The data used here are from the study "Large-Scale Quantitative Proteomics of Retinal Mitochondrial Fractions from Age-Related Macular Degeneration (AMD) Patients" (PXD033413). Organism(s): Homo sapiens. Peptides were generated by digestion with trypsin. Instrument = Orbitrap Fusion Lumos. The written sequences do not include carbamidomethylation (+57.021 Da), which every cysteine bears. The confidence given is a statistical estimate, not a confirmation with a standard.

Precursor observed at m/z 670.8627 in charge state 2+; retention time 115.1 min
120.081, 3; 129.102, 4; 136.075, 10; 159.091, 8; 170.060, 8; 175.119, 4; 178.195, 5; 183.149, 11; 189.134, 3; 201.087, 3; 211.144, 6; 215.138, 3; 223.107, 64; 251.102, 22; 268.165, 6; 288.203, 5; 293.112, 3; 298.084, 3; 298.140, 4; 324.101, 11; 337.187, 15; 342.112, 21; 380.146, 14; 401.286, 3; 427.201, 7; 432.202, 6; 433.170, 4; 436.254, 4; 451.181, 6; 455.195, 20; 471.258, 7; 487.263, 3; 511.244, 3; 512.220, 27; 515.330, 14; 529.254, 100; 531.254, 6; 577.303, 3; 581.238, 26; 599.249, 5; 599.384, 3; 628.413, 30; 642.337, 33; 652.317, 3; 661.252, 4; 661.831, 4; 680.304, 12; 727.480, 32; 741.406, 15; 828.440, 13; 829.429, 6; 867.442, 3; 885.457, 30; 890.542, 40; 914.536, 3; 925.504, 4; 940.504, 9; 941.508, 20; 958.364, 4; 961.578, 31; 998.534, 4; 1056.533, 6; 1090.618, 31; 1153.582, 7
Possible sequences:
- SYEAYVLNIVR(+14.02)	90%
Modified residues: methylation on R11
Bonds covered: 9 of 10
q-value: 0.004
Peak assignments: 136.075 -> imm(Y) | 189.134 -> y1 | 223.107 -> a2 | 251.102 -> b2 | 288.203 -> y2 | 380.146 -> b3 | 401.286 -> y3 | 433.170 -> b4-H2O | 451.181 -> b4 | 515.330 -> y4 | 628.413 -> y5 | 727.480 -> y6 | 890.542 -> y7 | 961.578 -> y8 | 1090.618 -> y9